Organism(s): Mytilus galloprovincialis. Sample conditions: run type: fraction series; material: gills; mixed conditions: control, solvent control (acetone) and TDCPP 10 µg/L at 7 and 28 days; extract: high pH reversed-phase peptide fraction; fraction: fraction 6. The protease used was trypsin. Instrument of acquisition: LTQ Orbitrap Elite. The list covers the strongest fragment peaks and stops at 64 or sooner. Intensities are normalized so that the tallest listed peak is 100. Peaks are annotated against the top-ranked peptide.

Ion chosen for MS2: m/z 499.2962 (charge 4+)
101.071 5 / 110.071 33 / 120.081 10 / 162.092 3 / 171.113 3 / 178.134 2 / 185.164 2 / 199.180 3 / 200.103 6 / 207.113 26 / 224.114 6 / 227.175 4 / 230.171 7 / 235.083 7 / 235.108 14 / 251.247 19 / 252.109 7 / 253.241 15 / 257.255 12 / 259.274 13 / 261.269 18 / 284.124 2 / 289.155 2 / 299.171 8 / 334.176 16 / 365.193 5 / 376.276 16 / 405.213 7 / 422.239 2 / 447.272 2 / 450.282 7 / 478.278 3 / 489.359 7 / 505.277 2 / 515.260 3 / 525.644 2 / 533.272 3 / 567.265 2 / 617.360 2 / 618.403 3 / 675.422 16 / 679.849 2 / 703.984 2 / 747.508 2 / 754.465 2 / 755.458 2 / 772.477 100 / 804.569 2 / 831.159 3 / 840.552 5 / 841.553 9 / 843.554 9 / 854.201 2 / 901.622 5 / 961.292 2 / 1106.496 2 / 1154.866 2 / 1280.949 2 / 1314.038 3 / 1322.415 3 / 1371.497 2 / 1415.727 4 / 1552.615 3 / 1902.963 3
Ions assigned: 376.276: y1 +K(+229.16) | 489.359: y2 +I | 618.403: y3 +E | 675.422: y4 +G | 772.477: y5 +P | 235.108: b2 +SF | 334.176: b3 +V | 405.213: b4 +A | 533.272: b5 +Q | 754.465: y5-H2O | 515.260: b5-H2O | 207.113: a2 | 505.277: a5 | 171.113: int. VA | 199.180: int. II-CO | 200.103: int. AQ | 224.114: int. NH-CO | 227.175: int. II | 252.109: int. NH | 284.124: int. PGE | 299.171: int. VAQ | 365.193: int. LNH | 478.278: int. ILNH | 101.071: imm Q | 110.071: imm H | 120.081: imm F | 230.171: whole tag
Candidate peptides:
* SFVAQVIILNHPGEIK(+229.16): high, 99%
Modifications: a TMT 6/10/11-plex tag on K16
Molecular formula: C90[13C]4H153N22[15N]O24
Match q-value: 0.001
Species: Mytilus galloprovincialis